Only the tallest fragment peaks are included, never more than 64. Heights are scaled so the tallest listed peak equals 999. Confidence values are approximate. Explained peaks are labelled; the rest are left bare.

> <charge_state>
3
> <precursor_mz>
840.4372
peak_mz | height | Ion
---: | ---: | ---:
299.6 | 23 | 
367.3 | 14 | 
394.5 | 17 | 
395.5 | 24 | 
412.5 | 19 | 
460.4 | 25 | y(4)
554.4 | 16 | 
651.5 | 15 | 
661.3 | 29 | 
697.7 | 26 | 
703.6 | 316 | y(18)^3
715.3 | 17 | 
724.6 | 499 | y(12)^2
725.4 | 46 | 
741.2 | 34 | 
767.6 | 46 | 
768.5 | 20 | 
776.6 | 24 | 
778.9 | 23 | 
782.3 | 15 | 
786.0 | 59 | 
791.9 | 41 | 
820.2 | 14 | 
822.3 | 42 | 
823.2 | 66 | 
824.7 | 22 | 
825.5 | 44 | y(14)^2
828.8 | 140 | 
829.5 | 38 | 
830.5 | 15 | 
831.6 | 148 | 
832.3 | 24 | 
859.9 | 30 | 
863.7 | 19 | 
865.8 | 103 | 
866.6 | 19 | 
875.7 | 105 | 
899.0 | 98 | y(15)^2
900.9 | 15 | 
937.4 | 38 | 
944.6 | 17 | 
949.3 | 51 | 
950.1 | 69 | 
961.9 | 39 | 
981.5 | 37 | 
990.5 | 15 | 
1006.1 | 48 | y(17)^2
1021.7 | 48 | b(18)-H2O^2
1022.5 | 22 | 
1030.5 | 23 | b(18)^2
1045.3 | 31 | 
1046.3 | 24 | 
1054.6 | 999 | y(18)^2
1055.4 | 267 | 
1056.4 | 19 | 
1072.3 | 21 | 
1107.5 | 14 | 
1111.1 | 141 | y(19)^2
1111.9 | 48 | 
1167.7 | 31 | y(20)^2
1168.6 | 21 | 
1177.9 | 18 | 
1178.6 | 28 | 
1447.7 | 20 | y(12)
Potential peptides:
#1 QGLLPLTFSDPKDYDKIQPTDK - 99%
Mods: none
Calculated monoisotopic mass: 2518.2955 Da
Error: -2.3 ppm
Matched intensity: 52%
Order taken from the database: Q1-G2, L6-T7, S9-D10, P11-Q18, P19-K22

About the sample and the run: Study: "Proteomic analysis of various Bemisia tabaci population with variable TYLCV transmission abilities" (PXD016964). organism=Bemisia tabaci. Recorded for this sample: material: whole adult insects; medium: cotton seedlings. The peptides result from digestion with trypsin. The instrument in this experiment was LTQ Orbitrap Velos. Expect fragment mass errors of up to 0.5 m/z.